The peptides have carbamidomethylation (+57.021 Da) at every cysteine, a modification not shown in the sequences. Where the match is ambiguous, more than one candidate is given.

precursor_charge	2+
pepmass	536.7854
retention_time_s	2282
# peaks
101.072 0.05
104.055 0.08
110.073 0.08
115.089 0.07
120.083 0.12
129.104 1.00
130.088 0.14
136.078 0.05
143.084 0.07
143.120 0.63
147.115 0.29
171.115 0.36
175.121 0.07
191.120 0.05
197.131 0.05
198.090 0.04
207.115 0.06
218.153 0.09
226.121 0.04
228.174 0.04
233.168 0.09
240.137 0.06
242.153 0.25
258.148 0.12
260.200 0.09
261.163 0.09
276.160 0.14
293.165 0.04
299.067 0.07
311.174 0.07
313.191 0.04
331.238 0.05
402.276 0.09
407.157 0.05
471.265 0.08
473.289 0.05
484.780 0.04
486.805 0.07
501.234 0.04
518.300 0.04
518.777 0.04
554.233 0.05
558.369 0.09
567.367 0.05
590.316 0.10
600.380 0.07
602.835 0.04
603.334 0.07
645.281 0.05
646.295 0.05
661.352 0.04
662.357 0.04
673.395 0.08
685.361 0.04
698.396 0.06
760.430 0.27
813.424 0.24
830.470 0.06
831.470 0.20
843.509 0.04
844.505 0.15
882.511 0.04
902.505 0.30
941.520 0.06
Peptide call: MKDYQFIK [confident]
Calculated mass: 1071.5423 Da | Mass error: +13.0 ppm | Matched intensity: 32% | Bond coverage: 5 of 7 | From protein: GNAT family N-acetyltransferase (RAK27_07090, A0AAW9JY39) | Residues: 1-8 | Taxon: Carnobacterium maltaromaticum | Observed mass: 1071.556 Da | Order not fixed by the main ion series: Y4-F6
Fragment matches:
m/z 129.10: y1-H2O
m/z 147.12: y1
m/z 813.42: y6
m/z 130.09: y1-NH3
m/z 120.08: immonium F
m/z 260.20: y2
m/z 104.06: immonium M
m/z 471.27: y7^2
m/z 698.40: y5
m/z 941.52: y7
m/z 136.08: immonium Y
m/z 101.07: immonium Q
m/z 518.30: y4-NH3
Likely interfering peptide: GIAASDGVAIAK, charge 2, m/z 536.81; its peaks: b2 171.12, y2 218.15, b3 242.15, b4 313.19, y3 331.24, y4 402.28, y6 558.37, y7 673.40, y8 760.43, y9 831.47, y10 902.51

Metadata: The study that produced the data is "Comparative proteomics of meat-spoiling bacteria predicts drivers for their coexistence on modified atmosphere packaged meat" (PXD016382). Experimental condition: material: bacterial cells; medium: meat simulation medium; time: exponential growth phase. enzyme=trypsin. The measurements used Q Exactive HF-X as the mass spectrometer and HCD for fragmentation.